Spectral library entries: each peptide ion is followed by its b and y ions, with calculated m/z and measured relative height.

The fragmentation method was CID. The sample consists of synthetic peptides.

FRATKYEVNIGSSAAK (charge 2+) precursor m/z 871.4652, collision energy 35
289.187 8 y3
304.177 7 b2
374.203 14 y8++
375.214 10 b3
376.219 20 y4
463.251 4 y5
476.262 17 b4
488.259 3 y10++
520.273 70 y6
555.291 10 b9++
569.791 4 y11++
604.357 28 b5
633.357 50 y7
640.343 6 b11++
719.880 10 y14++
727.375 12 b13++
747.400 45 y8
762.894 35 b14++
767.420 42 b6
797.931 100 y15++
798.412 100 b15++
846.468 70 y9
896.462 87 b7
975.511 31 y10
995.531 56 b8
1109.574 59 b9
1138.574 33 y11
1222.658 86 b10
1266.669 14 y12
1279.679 28 b11
1366.711 18 b12
1367.717 24 y13
1438.754 30 y14
1453.743 8 b13
1524.781 27 b14
1594.855 8 y15
1595.818 28 b15

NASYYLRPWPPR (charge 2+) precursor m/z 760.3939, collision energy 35
272.172 5 y2
273.119 4 b3
369.224 26 y3
404.732 3 y6++
434.719 1 b7++
436.183 3 b4
461.275 2 y7++
483.246 2 b8++
542.806 7 y8++
555.304 6 y4
576.285 5 b9++
599.246 5 b5
624.812 13 b10++
652.357 100 y5
667.854 29 y10++
673.338 7 b11++
703.372 12 y11++
712.330 7 b6
808.458 4 y6
868.431 39 b7
921.542 3 y7
965.484 4 b8
1084.605 4 y8
1151.563 50 b9
1247.668 2 y9
1248.616 5 b10
1334.700 1 y10
1345.669 8 b11
1405.738 1 y11

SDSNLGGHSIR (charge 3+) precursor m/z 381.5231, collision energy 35
175.119 9 y1
188.121 1 y3++
203.066 23 b2
256.651 1 y4++
285.161 2 y5++
288.203 1 y2
290.098 2 b3
313.672 23 y6++
370.214 41 y7++
375.235 4 y3
404.141 1 b4
427.236 8 y8++
428.183 1 b9++
470.752 100 y9++
512.294 1 y4
517.225 1 b5
528.265 8 y10++
569.315 1 y5
574.247 1 b6
626.337 2 y6
739.421 1 y7
768.327 1 b8

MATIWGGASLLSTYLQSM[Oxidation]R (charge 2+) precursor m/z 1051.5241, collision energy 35
304.133 1 b3
322.154 2 y2
409.186 7 y3
417.217 3 b4
537.245 9 y4
557.782 1 y9++
603.296 3 b5
614.324 2 y10++
650.329 16 y5
660.317 5 b6
693.358 3 y12++
717.339 3 b7
750.380 6 y14++
788.376 10 b8
813.392 21 y6
843.419 13 y15++
875.408 6 b9
914.440 100 y7
950.485 7 y17++
988.492 9 b10
1001.472 63 y8
1101.576 12 b11
1114.556 29 y9
1188.608 12 b12
1227.640 18 y10
1289.656 7 b13
1314.672 21 y11
1385.709 10 y12
1442.731 8 y13
1452.719 5 b14
1499.752 23 y14
1565.803 5 b15
1685.832 6 y15
1693.862 6 b16
1780.894 2 b17
1798.916 1 y16
1899.963 1 y17
1927.929 3 b18

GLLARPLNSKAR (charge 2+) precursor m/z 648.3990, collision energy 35
246.156 2 y2
284.197 10 b3
344.709 1 y6++
355.234 5 b4
361.240 1 b7++
374.251 3 y3
393.235 4 y7++
418.261 1 b8++
461.283 5 y4
471.286 4 y8++
506.804 3 y9++
511.335 28 b5
525.825 1 b10++
561.343 11 b11++
563.346 5 y10++
575.326 8 y5
608.388 3 b6
619.888 11 y11++
688.410 3 y6
721.472 4 b7
785.463 100 y7
835.515 9 b8
922.547 7 b9
941.564 1 y8
1012.601 1 y9
1050.642 8 b10
1121.679 25 b11
1125.685 1 y10

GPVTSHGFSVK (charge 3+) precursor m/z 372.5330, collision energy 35
147.113 4 y1
155.081 21 b2
167.110 1 y3++
246.181 1 y2
254.150 9 b3
269.155 1 y5++
290.148 3 b6++
318.659 1 b7++
333.213 2 y3
337.685 6 y6++
355.198 8 b4
381.201 12 y7++
431.725 86 y8++
435.709 1 b9++
480.282 1 y4
481.259 100 y9++
485.243 2 b10++
537.303 10 y5
579.289 1 b6
674.362 2 y6
761.394 1 y7
783.378 1 b8
862.442 1 y8
870.410 1 b9
969.479 1 b10

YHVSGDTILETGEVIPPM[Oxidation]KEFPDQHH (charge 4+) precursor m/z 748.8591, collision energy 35
211.101 1 y3++
244.119 1 b4++
268.614 1 y4++
293.136 1 y2
301.130 4 b2
317.141 1 y5++
330.143 1 b6++
346.498 1 y8+++
380.667 1 b7++
390.675 2 y6++
395.510 1 y9+++
400.198 2 b3
421.194 3 y3
437.209 3 b8++
455.196 1 y7++
460.212 5 y11+++
487.230 3 b4
493.751 6 b9++
497.906 2 y12+++
519.244 1 y8++
530.929 1 y13+++
536.221 2 y4
544.251 5 b5
558.272 8 b10++
592.951 4 y15+++
608.796 14 b11++
633.274 25 y5
637.307 7 b12++
641.288 6 y10++
659.278 6 b6
669.647 10 y17+++
689.814 100 y11++
695.350 7 b19+++
701.828 23 b13++
707.342 14 y18+++
738.365 5 b20+++
751.362 1 b14++
760.326 4 b7
778.719 3 y20+++
780.342 4 y6
787.387 2 b21+++
795.890 27 y13++
807.904 25 b15++
817.062 1 y21+++
856.430 5 b16++
860.412 24 y14++
873.410 18 b8
888.922 49 y15++
898.102 7 y24+++
943.789 1 y25+++
946.453 4 b25+++
978.475 2 b18++
986.494 11 b9
1037.480 1 y8
1042.522 2 b19++
1115.537 6 b10
1184.515 1 y9
1216.584 1 b11
1229.104 1 b22++
1253.600 1 y22++
1273.606 1 b12
1281.568 2 y10
1286.617 1 b23++
1346.650 1 y24++
1378.621 1 y11
1402.649 1 b13
1501.717 1 b14
1614.801 1 b15

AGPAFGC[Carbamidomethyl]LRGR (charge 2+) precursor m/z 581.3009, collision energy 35
175.119 6 y1
226.119 27 b3
232.140 19 y2
297.156 23 b4
331.182 4 y5++
359.693 7 y6++
388.242 4 y3
433.227 23 y7++
444.224 25 b5
465.734 3 b9++
468.745 4 y8++
494.245 3 b10++
501.246 14 b6
501.326 14 y4
517.272 100 y9++
545.782 45 y10++
661.276 10 b7
661.356 10 y5
718.378 34 y6
774.360 6 b8
865.446 18 y7
930.461 25 b9
936.483 7 y8
987.483 18 b10
1033.536 2 y9

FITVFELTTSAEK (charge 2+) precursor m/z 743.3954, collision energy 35
261.160 10 b2
276.155 3 y2
347.193 12 y3
362.207 9 b3
375.206 1 y7++
434.225 27 y4
461.276 8 b4
513.261 2 y9++
535.272 30 y5
608.344 8 b5
613.319 7 y11++
636.320 40 y6
669.861 1 y12++
737.387 1 b6
749.404 16 y7
850.471 15 b7
878.447 38 y8
951.519 11 b8
1025.515 100 y9
1052.566 7 b9
1124.583 20 y10
1139.598 5 b10
1210.635 2 b11
1225.631 73 y11
1338.715 1 y12
1339.678 8 b12

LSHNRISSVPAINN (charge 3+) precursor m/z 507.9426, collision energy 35
201.123 2 b2
247.104 9 y2
338.182 1 b3
360.188 3 y3
361.209 4 b6++
404.725 1 b7++
431.225 1 y4
448.241 2 b8++
452.225 3 b4
497.775 27 b9++
528.278 5 y5
535.801 1 y10++
546.301 3 b10++
581.820 35 b11++
592.823 1 y11++
608.326 1 b5
627.346 1 y6
638.362 62 b12++
695.383 100 b13++
714.378 1 y7
721.410 2 b6
801.410 8 y8
808.442 1 b7
895.474 1 b8
914.494 1 y9
994.543 3 b9
1162.633 1 b11
1275.717 1 b12

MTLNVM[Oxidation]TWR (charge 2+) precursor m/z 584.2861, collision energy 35
175.119 10 y1
233.095 28 b2
305.144 1 y4++
346.180 6 b3
361.198 33 y2
411.700 3 y6++
460.222 22 b4
462.246 52 y3
468.242 77 y7++
518.766 28 y8++
559.291 28 b5
609.281 100 y4
706.326 20 b6
708.350 56 y5
807.374 4 b7
822.393 88 y6
935.477 96 y7
993.453 10 b8
1036.524 19 y8

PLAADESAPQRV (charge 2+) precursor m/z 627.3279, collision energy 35
211.144 17 b2
274.187 4 y2
282.181 21 b3
329.188 1 y6++
353.218 11 b4
402.246 2 y3
451.222 1 y8++
468.245 30 b5
486.741 1 y9++
499.299 100 y4
522.259 1 y10++
568.788 41 b11++
570.336 29 y5
597.288 12 b6
657.368 41 y6
684.320 8 b7
755.357 24 b8
786.410 39 y7
852.410 1 b9
901.437 37 y8
972.474 31 y9
980.468 3 b10
1043.512 66 y10
1136.569 1 b11
1156.596 5 y11

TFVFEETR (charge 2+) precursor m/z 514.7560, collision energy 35
175.119 1 y1
249.123 47 b2
276.167 6 y2
341.164 1 y5++
348.192 26 b3
390.698 6 y6++
405.209 5 y3
464.232 1 y7++
495.260 7 b4
534.252 16 y4
624.303 3 b5
681.320 60 y5
753.345 2 b6
780.389 100 y6
854.393 1 b7
927.457 1 y7